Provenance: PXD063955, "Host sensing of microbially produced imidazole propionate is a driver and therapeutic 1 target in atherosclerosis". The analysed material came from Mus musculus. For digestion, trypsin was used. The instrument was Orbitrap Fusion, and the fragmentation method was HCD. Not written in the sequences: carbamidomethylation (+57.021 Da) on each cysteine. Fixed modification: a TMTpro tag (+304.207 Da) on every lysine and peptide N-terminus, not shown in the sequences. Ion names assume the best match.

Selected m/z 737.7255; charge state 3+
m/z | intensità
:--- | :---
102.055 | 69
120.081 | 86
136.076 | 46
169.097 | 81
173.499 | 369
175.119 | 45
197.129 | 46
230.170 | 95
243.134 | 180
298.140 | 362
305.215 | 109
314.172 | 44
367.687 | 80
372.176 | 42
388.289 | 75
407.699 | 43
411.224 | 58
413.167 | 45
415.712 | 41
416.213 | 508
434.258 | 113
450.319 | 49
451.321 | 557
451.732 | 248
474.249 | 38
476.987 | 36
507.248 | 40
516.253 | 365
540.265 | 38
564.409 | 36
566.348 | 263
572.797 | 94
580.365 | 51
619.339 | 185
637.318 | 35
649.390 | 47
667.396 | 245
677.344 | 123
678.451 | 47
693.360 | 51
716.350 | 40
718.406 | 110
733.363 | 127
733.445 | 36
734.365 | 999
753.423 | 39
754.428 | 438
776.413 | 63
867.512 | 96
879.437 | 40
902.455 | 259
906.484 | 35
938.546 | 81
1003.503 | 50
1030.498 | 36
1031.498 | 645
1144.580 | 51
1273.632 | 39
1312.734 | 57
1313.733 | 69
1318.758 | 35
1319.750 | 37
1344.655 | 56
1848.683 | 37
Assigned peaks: y_1 +K 451.321, y_2 +D 566.348, y_3 +T 667.396, y_4 +S 754.428, y_5 +L 867.512, y_6 +A 938.546, b_1 +E 434.258, b_3 +GQ 619.339, b_4 +D 734.365, b_6 +PA 902.455, b_7 +E 1031.498, b_8 +L 1144.580, b_9 +E 1273.632, b_10 +A 1344.655, y_3-18 649.390, b_4-18 716.350, a_7 1003.503, int PA 169.097, int EL 243.134, int PAE 298.140, int AEL 314.172, int ELE 372.176, int PAEL 411.224, int DPAE 413.167, int PAELE 540.265, E immonium 102.055, cleaved tag 305.215
Best candidate: EGQDPAELEALSTDK, probability 99%
PTMs: only the fixed ones
Chemical formula: C82[13C]14H157N19[15N]4O35
Calculated mass: 2210.1564 Da
Precursor mass error: -0.8 ppm
Measured neutral mass: 2210.155 Da